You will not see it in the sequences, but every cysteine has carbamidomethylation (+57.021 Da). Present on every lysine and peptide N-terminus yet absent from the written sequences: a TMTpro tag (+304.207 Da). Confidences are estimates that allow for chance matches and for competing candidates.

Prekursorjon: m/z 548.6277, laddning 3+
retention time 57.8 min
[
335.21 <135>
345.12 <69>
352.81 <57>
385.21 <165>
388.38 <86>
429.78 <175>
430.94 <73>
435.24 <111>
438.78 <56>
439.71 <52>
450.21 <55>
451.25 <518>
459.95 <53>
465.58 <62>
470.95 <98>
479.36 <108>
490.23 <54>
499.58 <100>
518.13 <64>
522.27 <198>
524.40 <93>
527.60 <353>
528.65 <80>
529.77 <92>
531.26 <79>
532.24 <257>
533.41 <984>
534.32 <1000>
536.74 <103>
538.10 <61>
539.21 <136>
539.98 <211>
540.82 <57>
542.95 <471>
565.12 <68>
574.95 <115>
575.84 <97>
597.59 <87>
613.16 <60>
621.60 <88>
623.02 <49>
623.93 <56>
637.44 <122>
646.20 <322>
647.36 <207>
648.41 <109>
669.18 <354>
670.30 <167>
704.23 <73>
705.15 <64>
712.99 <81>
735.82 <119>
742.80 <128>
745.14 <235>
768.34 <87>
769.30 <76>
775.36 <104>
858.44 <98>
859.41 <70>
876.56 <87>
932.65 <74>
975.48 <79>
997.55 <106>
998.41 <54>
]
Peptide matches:
* NDIGATVHELS[Formyl]R [85%]
* another sequence or form [15%]
Modifications: formylation on S11
Chemical formula: C63[13C]7H115N19[15N]2O24
Monoisotopic mass: 1642.8599 Da
Precursor error: +0.8 ppm
Share of listed intensity explained: 37%
Bond coverage: 8 of 11
Protein: Phenylalanine-4-hydroxylase (Pah, P16331)
Position in protein: 100-111
Protein's organism: Mus musculus
Residues the ladder does not order: N1-D2, L10-R12
Annotation: 534.32: b2, 542.95: precursor-H2O^3+, 669.18: y5 or b10-H2O^2+, 532.24: y4, 429.78: b6-H2O^2+, 335.21: y5^2+, 435.24: y7^2+, 479.36: b7-H2O^2+, 997.55: y9, 775.36: b5, 499.58: y9^2+, 858.44: b6-H2O, 470.95: y8^2+, 621.60: b9^2+, 768.34: y6, 876.56: b6, 975.48: b7, 438.78: b6^2+, 998.41: y9 13C

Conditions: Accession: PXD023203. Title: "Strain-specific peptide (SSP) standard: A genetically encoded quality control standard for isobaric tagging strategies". Organism(s): Mus musculus. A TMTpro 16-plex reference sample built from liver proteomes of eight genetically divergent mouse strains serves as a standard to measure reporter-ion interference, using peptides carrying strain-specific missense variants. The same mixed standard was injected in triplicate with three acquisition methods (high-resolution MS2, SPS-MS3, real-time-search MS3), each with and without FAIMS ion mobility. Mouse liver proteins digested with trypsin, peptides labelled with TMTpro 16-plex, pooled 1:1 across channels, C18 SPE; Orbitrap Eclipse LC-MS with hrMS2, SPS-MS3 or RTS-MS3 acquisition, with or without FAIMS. Experimental condition: material: liver; mixed channels: liver from 8 mouse strains (129S1/SvImJ, A/J, C57BL/6J, CAST/EiJ, NOD/ShiLtJ, NZO/HlLtJ, PWK/PhJ, WSB/EiJ). The proteins underwent trypsin digestion. Fragmentation by CID; spectra measured on Orbitrap Eclipse. Fragment masses are of low resolution, good to about 0.5 m/z.